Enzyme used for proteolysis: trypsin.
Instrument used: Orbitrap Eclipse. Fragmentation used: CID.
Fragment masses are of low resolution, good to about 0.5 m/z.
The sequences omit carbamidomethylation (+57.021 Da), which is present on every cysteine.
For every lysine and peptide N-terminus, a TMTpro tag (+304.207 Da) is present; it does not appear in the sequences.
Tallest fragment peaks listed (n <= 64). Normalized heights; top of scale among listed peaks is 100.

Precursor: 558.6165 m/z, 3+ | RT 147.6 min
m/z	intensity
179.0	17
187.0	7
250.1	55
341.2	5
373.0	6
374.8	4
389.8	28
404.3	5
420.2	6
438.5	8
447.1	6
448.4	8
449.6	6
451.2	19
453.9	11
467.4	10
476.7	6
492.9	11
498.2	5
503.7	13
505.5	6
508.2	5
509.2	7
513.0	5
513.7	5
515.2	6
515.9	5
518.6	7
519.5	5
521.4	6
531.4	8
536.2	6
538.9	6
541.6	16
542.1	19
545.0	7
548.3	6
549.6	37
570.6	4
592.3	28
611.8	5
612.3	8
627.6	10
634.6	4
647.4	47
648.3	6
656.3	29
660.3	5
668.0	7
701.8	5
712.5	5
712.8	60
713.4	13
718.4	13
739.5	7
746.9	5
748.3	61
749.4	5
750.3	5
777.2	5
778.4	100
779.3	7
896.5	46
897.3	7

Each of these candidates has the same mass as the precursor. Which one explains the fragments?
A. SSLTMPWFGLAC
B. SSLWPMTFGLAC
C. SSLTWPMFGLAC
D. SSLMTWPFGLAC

B fits best.

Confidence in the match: secure
Peak annotations: 179.0 y1; 250.1 y2; 389.8 b4²⁺; 420.2 y4; 451.2 a2; 503.7 b6²⁺; 592.3 b3; 627.6 b8²⁺; 647.4 b9-H2O²⁺; 656.3 b9²⁺; 712.8 b10²⁺; 748.3 b11²⁺; 778.4 b4; 779.3 b4 13C; 896.5 y8; 897.3 y8 13C